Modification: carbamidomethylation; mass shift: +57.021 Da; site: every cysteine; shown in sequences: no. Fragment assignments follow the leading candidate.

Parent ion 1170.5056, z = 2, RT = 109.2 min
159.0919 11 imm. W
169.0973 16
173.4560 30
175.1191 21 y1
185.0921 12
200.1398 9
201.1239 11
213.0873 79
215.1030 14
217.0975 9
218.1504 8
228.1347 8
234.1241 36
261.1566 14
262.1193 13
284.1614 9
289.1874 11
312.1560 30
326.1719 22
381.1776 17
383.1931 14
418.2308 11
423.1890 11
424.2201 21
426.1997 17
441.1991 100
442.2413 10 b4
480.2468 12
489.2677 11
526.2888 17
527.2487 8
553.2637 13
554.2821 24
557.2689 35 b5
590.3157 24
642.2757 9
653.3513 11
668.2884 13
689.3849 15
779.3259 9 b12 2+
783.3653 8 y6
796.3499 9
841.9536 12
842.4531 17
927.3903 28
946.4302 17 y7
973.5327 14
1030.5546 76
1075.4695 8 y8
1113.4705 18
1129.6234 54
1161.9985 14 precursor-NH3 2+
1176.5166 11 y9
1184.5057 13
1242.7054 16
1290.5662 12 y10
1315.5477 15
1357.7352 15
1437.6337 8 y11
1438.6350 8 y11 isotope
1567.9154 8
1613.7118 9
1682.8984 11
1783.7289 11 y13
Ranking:
1. LGRDDCWFNTEYGFCLMR (90%)
Mods: only the fixed ones; Organism: Fusobacterium nucleatum; Neutral mass: 2338.997 Da; Residues the ladder does not order: L1-D4, C6-W7, G13-M17

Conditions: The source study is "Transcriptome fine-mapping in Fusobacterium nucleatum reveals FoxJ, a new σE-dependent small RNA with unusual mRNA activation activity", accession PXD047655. This one is from Fusobacterium nucleatum subsp. nucleatum ATCC 23726. Sample details: strain: ATCC 23726; material: cells; genome: NZ_CP028109.1. Protein cleavage by trypsin. Instrument = Orbitrap Fusion; fragmentation = HCD.